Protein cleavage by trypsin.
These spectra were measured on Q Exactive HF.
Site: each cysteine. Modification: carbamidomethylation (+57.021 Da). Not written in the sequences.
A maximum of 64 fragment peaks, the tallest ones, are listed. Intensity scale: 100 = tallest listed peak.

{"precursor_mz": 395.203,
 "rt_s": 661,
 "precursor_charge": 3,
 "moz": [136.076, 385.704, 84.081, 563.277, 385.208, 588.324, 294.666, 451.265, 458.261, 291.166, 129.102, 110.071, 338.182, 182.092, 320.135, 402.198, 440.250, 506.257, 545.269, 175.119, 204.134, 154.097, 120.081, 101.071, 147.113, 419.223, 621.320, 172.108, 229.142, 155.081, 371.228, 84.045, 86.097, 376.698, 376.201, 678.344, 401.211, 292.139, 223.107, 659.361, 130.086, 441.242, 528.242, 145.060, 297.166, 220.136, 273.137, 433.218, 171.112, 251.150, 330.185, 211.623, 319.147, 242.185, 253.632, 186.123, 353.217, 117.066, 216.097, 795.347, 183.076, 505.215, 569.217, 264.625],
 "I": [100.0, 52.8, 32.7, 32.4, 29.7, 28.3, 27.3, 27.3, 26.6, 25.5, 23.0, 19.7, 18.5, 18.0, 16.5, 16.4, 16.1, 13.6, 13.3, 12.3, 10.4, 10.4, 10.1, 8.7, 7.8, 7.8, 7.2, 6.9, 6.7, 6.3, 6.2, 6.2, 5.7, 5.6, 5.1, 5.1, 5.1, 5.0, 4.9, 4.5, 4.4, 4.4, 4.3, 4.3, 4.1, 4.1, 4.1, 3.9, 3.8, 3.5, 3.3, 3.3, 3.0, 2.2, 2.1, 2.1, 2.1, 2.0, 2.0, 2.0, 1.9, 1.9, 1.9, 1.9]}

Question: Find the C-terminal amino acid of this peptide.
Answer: K, that is, lysine.

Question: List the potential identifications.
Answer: KLESYGSQSGK
Probability: 0.99

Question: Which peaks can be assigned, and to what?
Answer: {"y(1)": 147.11, "y(2)": 204.13, "y(3)": 291.17, "y(4)": 419.22, "y(5)": 506.26, "y(5)++": 253.63, "y(6)": 563.28, "b(2)": 242.19, "b(3)": 371.23, "b(4)": 458.26, "b(5)": 621.32, "b(6)": 678.34, "y(1)-H2O": 129.10, "y(1)-NH3": 130.09, "y(2)-H2O": 186.12, "y(4)-H2O": 401.21, "y(4)-NH3": 402.20, "y(6)-H2O": 545.27, "y(6)-H2O++": 273.14, "b(3)-H2O": 353.22, "b(4)-H2O": 440.25, "int GS-CO": 117.07, "int GS": 145.06, "int SQ": 216.10, "imm E-H2O": 84.05, "imm K-NH3": 84.08, "imm L/I": 86.10, "imm Q": 101.07, "imm Y": 136.08}

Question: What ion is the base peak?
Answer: Identity of m/z 136.076: imm Y - the immonium ion of tyrosine.

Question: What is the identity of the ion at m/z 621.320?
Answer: The identity of the m/z 621.320 peak is b(5): the first 5 residues (KLESY), charge 1+.

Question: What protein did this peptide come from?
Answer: Peptidyl-prolyl cis-trans isomerase (100114083, K7IM71), residues 141 to 151.

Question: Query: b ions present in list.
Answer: b2, b3, b4, b5 and b6.